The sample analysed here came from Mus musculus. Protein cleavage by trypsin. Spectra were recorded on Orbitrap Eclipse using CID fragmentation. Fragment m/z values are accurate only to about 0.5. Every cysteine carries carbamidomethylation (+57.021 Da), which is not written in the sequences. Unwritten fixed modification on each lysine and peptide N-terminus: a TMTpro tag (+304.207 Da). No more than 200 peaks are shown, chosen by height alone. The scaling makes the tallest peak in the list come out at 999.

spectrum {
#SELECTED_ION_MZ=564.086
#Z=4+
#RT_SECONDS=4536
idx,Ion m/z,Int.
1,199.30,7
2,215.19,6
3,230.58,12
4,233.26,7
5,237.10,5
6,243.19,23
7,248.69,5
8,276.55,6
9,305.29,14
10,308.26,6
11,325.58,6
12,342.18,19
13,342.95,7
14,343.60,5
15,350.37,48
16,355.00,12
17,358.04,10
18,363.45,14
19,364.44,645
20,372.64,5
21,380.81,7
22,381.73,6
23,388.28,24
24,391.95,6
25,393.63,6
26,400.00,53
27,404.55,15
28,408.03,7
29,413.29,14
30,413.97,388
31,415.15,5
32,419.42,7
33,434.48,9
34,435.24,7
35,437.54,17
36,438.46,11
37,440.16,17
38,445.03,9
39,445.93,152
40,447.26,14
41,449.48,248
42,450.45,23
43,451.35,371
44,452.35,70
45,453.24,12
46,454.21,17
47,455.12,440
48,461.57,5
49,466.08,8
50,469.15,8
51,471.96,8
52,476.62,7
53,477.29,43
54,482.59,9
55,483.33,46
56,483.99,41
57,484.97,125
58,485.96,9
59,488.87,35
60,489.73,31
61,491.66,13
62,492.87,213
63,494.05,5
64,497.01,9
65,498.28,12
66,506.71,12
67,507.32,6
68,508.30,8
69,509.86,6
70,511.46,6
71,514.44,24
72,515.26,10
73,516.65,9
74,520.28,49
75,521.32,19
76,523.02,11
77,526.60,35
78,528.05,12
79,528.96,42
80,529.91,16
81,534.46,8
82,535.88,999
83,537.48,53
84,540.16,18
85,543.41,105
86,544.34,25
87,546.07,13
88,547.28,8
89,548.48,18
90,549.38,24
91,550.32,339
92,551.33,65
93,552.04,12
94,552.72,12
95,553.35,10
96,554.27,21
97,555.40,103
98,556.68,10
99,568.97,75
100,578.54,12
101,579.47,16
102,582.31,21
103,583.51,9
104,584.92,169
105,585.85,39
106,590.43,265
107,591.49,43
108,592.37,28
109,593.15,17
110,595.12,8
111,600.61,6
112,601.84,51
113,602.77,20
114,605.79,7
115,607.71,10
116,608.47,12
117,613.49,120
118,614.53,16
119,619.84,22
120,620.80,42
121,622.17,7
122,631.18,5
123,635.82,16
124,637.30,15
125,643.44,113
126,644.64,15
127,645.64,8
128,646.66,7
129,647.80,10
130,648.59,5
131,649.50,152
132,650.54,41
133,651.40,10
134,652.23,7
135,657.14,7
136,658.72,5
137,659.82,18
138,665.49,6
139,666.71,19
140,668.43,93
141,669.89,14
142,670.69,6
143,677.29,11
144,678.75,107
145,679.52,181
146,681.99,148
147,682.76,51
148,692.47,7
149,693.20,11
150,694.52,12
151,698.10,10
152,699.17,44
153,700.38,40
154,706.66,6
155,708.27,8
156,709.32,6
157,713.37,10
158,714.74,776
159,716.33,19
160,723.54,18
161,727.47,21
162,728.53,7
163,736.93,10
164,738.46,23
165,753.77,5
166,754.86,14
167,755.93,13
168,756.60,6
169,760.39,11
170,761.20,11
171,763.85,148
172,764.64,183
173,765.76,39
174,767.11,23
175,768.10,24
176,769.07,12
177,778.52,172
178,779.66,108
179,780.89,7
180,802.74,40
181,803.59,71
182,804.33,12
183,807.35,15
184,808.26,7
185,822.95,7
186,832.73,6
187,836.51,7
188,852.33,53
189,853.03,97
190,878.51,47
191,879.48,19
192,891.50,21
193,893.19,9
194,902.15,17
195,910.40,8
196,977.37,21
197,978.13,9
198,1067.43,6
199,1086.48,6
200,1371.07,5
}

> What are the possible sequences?
TALHVAAAEGHIEVVK
Match probability: 99%

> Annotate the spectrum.
b4++ at 364.44, b5++ at 413.97, b6++ at 449.48, y1 at 451.35, y1 13C at 452.35, b11+++ at 455.12, b2 at 477.29, b7++ at 484.97, b12+++ at 492.87, b8++ at 520.28, b13+++ at 535.88, y7++ at 543.41, y2 at 550.32, y2 13C at 551.33, y13+++ at 555.40, b9++ at 584.92, b3 at 590.43, b3 13C at 591.49, b10++ at 613.49, y9++ at 643.44, y3 at 649.50, y3 13C at 650.54, y10++ at 678.75, b11++ at 681.99, y11++ at 714.74, b4 at 727.47, b4 13C at 728.53, b12++ at 738.46, y12++ at 763.85, y4 at 778.52, y4 13C at 779.66, y5 at 891.50

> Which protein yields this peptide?
Glutaminase liver isoform, mitochondrial (Gls2, Q571F8), residues 521 to 536.

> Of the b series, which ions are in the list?
b2, b3, b4, b5, b6, b7, b8, b9, b10, b11, b12 and b13.

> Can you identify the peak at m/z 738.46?
m/z 738.46: b12++, the first 12 residues (TALHVAAAEGHI), charge 2+.

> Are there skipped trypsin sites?
Missed sites: 0.